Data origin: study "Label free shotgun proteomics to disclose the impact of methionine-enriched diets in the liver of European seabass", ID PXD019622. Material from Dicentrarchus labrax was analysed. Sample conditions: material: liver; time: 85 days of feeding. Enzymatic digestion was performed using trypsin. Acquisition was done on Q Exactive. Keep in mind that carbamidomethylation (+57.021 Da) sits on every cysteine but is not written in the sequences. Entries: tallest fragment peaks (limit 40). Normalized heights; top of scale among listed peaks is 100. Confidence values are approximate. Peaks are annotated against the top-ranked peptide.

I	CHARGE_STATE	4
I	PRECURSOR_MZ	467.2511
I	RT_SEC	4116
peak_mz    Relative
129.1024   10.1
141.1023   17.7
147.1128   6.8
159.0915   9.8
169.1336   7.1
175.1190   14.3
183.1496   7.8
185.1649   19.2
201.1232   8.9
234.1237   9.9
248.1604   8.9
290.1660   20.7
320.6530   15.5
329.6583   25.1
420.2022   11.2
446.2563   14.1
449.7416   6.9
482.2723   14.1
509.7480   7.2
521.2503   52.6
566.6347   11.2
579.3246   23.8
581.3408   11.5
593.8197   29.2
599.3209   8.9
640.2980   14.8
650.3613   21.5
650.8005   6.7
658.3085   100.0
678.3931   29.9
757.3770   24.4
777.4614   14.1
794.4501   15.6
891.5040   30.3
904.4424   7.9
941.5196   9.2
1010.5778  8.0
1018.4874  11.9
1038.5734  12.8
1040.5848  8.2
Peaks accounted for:
- y5, 658.3085
- y4, 521.2503
- int. PIRPDV, 678.3931
- y5²⁺, 329.6583
- y6, 757.3770
- int. PIRPD, 579.3246
- b6, 650.3613
- a2, 141.1023
- y5-H2O²⁺, 320.6530
- y5-H2O, 640.2980
- y1, 175.1190
- int. IRPD, 482.2723
- y8, 1018.4874
- y3, 420.2022
- y14³⁺, 566.6347
- y7, 904.4424
- y8²⁺, 509.7480
Likeliest peptide: APIRPDVVNFVHTNMR (99%)
PTMs: none
Theoretical neutral mass: 1864.9730 Da
Error: +1.2 ppm
Bonds covered: 9 of 15
Organism: Dicentrarchus labrax
Observed mass: 1864.975 Da
Order not shown by the fragments: A1-P2, I3-D6, N14-M15